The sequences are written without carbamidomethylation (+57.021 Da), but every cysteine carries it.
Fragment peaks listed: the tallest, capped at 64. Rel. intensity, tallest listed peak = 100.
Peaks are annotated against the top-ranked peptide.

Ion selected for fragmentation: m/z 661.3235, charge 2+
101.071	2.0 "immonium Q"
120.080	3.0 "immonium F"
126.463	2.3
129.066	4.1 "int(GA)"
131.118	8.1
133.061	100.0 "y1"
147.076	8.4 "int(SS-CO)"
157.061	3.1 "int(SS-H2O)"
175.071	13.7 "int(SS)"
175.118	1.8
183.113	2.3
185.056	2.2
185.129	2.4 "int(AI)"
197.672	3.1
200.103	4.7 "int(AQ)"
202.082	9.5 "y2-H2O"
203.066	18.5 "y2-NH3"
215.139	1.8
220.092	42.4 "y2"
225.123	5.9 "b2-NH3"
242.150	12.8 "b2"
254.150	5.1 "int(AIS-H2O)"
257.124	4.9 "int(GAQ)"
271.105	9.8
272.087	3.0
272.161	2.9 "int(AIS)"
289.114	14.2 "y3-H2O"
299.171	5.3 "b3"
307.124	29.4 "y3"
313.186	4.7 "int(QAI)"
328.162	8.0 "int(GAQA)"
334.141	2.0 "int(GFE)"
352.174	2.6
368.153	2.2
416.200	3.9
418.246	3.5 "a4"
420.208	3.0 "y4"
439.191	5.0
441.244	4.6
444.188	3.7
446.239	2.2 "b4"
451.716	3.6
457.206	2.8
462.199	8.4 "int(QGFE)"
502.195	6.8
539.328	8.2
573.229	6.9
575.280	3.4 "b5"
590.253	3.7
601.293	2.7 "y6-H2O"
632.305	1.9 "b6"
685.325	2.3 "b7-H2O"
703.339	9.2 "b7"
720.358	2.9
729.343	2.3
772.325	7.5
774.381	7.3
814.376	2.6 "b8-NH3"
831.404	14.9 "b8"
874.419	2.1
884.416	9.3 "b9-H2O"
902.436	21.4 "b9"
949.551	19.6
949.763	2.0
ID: LQGFEGAQAISSN, 0.99
PTMs: none
Backbone bonds with an ion: 11 of 12
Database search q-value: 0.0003
Specificity: one end was not made by the enzyme
Residues the ladder does not order: L1-Q2

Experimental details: The biological source of the sample is Sordaria macrospora. Recorded for this sample: strain: R19027 (wild type); genotype: wild type; genome: PRJNA391581; material: mycelium; time: 7 days; medium: BMM liquid medium; method: trypsin digestion, pH 8. Digestion of the proteins employed trypsin.